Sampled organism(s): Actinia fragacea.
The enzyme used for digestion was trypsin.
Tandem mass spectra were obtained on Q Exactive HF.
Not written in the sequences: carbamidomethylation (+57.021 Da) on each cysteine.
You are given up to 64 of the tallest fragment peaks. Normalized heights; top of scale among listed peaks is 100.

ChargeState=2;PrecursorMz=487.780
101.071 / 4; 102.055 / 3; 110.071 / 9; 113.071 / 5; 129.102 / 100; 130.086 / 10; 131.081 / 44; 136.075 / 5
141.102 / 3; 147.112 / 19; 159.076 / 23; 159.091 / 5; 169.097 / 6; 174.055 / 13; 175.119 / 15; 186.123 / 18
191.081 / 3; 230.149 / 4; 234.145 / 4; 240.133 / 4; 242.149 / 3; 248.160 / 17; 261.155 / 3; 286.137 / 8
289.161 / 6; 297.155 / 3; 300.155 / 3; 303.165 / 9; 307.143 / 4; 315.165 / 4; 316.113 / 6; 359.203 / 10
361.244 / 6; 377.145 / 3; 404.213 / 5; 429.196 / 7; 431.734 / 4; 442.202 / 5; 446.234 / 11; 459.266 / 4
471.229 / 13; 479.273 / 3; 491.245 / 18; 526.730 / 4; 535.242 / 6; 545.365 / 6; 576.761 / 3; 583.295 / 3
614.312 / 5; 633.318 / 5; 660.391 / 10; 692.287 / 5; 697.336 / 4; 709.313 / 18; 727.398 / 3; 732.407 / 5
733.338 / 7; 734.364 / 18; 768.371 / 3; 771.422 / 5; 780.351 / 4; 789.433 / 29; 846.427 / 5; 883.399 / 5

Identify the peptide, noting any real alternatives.
1) GKEDALITK: very high, 99%

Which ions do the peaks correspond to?
147.11 [y1], 248.16 [y2], 361.24 [y3], 545.37 [y5], 660.39 [y6], 789.43 [y7], 459.27 [y8^2], 186.12 [b2], 315.17 [b3], 614.31 [b6], 727.40 [b7], 129.10 [y1-18], 130.09 [y1-17], 230.15 [y2-18], 771.42 [y7-18], 169.10 [b2-17], 297.16 [b3-18], 300.16 [int DAL], 316.11 [int EDA], 429.20 [int EDAL], 102.06 [immonium E]

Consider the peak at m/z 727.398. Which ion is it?
Peak m/z 727.398 -> b7: the first 7 residues (GKEDALI), charge 1+.

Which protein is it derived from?
rRNA 2'-O-methyltransferase fibrillarin (LOC116297154, A0A6P8I952, Actinia tenebrosa), residues 76 to 84.